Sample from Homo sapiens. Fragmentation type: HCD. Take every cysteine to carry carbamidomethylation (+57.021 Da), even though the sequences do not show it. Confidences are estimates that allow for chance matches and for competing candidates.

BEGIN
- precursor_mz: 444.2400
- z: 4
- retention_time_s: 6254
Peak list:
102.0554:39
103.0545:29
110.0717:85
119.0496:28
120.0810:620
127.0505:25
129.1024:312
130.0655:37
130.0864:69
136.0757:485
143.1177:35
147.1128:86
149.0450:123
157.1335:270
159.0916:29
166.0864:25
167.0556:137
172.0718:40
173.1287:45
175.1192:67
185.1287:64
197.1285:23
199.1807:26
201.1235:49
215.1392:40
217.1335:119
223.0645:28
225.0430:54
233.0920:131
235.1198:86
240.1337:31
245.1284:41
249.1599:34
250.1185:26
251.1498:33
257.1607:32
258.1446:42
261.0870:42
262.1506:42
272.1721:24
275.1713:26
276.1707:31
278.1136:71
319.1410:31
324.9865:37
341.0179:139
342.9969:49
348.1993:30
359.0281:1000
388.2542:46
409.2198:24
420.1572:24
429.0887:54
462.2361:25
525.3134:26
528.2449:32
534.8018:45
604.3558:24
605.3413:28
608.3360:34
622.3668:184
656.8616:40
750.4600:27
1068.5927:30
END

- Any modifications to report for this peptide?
  Nope.

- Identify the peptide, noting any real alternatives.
  ALYNPFGNFKPHLQK - 0.99

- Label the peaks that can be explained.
  y(1) +K 147.1128, y(2) +Q 275.1713, y(3) +L 388.2542, y(4) +H 525.3134, y(5) +P 622.3668, y(6) +K 750.4600, y(9) +GNF 1068.5927, y(9)++ 534.8018, y(10)++ +F 608.3360, y(11)++ +P 656.8616, b(2) +AL 185.1287, b(4) +YN 462.2361, y(1)-H2O 129.1024, y(1)-NH3 130.0864, y(2)-H2O 257.1607, y(2)-NH3 258.1446, y(5)-NH3 605.3413, a(2) 157.1335, int. FGN 319.1410, imm H 110.0717, imm F 120.0810, imm Y 136.0757